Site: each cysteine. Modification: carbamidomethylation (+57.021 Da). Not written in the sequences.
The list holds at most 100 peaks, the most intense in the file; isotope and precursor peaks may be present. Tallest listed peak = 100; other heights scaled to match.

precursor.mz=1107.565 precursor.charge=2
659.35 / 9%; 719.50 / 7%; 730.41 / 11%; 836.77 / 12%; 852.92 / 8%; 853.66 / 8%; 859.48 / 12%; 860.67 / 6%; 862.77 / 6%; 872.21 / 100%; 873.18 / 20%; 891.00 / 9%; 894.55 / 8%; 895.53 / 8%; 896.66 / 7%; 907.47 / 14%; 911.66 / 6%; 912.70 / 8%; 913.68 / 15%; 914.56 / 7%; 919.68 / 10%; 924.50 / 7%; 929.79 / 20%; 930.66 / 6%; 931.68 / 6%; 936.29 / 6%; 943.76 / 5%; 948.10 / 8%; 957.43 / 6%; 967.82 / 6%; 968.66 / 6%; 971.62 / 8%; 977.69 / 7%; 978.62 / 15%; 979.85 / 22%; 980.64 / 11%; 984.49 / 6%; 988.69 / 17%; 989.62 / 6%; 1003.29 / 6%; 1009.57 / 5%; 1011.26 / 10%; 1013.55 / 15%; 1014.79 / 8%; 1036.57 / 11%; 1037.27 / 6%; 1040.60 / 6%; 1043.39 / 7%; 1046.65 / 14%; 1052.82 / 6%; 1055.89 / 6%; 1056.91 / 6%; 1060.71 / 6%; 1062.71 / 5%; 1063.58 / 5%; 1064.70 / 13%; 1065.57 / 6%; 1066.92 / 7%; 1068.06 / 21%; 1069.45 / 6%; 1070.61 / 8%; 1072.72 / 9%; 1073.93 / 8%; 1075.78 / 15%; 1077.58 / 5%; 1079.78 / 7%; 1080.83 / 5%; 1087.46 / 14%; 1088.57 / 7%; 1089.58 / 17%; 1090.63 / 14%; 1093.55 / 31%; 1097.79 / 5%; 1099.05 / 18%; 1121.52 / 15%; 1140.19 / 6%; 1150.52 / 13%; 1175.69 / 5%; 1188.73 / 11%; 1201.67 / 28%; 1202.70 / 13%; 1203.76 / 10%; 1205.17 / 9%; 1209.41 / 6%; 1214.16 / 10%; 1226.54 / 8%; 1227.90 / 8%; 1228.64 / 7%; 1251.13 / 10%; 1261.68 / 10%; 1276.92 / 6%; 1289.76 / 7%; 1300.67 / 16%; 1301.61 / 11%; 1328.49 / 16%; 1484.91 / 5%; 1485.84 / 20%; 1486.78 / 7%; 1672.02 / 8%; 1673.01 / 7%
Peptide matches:
1. AAITN(+0.98)AWGKVNVEEAGGEALGR - 90%
Mods: deamidation on N5; Molecular formula: C95H152N28O33; Monoisotopic mass: 2213.1077 Da; Explained intensity: 31%
Peak identities: 659.35 is y7, 730.41 is y8 +A, 859.48 is y9 +E, 1087.46 is y11 +VE, 1201.67 is y12 +N, 1300.67 is y13 +V, 1485.84 is y15 +GK, 1672.02 is y16 +W, 872.21 is y17 2+ +A, 929.79 is y18 2+ +N(+0.98), 1036.57 is y20 2+ +IT, 914.56 is b9, 1013.55 is b10 +V, 1226.54 is b12 +NV, 1484.91 is b14 +EE, 860.67 is y9 isotope, 1088.57 is y11 isotope, 1202.70 is y12 isotope, 1301.61 is y13 isotope, 1486.78 is y15 isotope, 1673.01 is y16 isotope

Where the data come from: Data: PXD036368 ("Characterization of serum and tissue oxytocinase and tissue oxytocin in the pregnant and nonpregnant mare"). Material from Equus caballus was analysed. Enzymatic digestion was performed using trypsin. Acquired on Orbitrap Fusion. Low-resolution MS/MS; allow 0.5 m/z on fragment masses.